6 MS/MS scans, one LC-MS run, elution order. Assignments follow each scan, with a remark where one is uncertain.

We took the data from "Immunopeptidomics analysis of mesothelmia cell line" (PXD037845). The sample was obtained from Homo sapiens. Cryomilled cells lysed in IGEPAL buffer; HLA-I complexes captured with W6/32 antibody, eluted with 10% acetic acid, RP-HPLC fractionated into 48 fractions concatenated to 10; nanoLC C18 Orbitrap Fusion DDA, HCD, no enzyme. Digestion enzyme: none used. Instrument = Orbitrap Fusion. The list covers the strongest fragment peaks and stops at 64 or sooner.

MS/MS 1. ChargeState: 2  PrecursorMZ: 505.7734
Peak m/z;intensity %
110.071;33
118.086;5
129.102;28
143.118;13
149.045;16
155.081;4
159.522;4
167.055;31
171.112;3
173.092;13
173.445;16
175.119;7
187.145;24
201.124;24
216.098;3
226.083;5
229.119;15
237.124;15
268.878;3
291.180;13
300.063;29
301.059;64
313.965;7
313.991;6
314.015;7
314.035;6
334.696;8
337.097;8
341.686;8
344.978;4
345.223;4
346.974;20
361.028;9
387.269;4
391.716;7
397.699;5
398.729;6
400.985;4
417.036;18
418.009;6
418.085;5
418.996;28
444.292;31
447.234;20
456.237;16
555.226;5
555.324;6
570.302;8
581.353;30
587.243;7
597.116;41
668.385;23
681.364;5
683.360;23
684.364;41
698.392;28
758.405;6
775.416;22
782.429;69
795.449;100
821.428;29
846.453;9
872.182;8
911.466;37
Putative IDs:
  VENSHGLRV | 99%
Backbone bonds with an ion: 7 of 8
Peak assignments:
110.071 immonium H
118.086 y1
201.124 a2
229.119 b2
291.180 y5(2+)
334.696 y6(2+)
387.269 y3
391.716 y7(2+)
444.292 y4
447.234 b8(2+)
456.237 y8(2+)
581.353 y5
668.385 y6
782.429 y7
911.466 y8

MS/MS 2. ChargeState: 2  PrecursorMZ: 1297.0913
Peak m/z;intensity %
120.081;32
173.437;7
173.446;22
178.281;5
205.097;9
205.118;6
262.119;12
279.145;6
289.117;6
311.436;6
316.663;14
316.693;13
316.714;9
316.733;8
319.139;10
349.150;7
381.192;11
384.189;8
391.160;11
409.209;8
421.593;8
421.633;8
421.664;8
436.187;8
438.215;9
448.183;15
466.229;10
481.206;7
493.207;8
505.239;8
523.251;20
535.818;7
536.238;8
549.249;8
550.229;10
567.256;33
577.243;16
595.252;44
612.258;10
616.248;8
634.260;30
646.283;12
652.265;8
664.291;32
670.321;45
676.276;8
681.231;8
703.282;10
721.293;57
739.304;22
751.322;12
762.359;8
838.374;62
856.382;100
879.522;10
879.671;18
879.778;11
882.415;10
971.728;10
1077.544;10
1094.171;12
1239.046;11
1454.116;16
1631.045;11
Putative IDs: none found

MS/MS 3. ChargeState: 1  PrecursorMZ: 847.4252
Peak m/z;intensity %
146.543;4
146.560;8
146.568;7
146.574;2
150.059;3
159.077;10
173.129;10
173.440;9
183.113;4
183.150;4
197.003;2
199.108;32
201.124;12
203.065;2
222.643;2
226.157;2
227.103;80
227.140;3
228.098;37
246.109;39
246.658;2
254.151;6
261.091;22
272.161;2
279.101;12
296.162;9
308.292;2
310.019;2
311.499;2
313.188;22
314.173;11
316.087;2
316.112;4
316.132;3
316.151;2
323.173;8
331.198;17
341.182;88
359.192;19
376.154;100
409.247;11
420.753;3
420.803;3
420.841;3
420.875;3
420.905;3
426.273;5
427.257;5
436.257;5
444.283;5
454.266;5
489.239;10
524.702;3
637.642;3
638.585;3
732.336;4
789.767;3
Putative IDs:
  SASILPEM | 95%
Backbone bonds with an ion: 6 of 7
Peak assignments:
150.059 y1
159.077 b2
173.129 internal-SI-CO
183.113 internal-SI-H2O
199.108 internal-PE-CO
201.124 internal-SI
227.103 internal-PE
246.109 b3
254.151 internal-ASI-H2O
261.091 y2-H2O
272.161 internal-ASI
279.101 y2
331.198 a4
341.182 b4-H2O
359.192 b4
376.154 y3
454.266 b5-H2O
489.239 y4

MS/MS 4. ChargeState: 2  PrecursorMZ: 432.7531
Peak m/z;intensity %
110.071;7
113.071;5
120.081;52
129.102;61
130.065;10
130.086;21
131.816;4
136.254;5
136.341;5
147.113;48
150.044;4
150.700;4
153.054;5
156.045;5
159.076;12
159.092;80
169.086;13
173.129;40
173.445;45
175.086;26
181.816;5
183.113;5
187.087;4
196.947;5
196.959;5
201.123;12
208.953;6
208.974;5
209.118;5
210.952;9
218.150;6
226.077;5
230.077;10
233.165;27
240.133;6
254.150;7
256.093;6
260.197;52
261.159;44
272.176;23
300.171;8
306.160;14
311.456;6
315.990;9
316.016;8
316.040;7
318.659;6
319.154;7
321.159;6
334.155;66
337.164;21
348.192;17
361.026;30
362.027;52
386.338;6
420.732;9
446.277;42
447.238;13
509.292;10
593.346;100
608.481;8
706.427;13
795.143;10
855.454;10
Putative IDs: no peptide assigned

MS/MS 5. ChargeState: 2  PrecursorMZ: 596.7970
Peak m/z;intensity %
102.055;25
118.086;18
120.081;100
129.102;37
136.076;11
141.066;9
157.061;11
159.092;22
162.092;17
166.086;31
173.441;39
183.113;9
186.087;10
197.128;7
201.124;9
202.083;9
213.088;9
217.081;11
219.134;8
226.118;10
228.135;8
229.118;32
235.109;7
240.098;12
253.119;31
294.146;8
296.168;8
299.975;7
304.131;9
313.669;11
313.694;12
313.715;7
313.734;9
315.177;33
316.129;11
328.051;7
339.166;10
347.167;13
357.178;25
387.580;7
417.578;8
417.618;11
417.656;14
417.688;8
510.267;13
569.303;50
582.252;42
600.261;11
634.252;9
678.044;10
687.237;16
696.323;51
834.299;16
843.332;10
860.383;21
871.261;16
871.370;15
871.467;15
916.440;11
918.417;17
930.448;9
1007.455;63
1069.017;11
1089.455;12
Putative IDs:
  QEVENLLNSF | 80%
Peak assignments:
102.055 immonium E
120.081 immonium F
166.086 y1
235.109 y2-H2O
240.098 b2-H2O
253.119 y2
339.166 b3-H2O
357.178 b3
582.252 b5-H2O
600.261 b5
696.323 b6-NH3

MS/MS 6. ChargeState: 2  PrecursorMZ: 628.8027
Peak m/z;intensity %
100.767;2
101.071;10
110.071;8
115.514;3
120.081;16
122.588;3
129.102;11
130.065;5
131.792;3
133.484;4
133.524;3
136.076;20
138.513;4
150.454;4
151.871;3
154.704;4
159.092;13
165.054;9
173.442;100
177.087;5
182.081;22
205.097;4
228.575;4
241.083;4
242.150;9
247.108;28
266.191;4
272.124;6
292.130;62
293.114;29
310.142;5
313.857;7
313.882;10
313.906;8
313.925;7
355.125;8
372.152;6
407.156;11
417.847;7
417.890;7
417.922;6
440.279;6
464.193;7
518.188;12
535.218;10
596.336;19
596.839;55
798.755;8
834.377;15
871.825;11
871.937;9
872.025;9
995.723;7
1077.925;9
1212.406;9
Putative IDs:
  QENYWLIQY | 95%
Backbone bonds with an ion: 5 of 8
Peak assignments:
101.071 a1
136.076 immonium Y
159.092 immonium W
182.081 y1
241.083 b2-NH3
292.130 y2-H2O
293.114 y2-NH3
310.142 y2
355.125 b3-NH3
372.152 b3
407.156 internal-ENY
464.193 internal-NYW
518.188 b4-NH3
535.218 b4
834.377 b6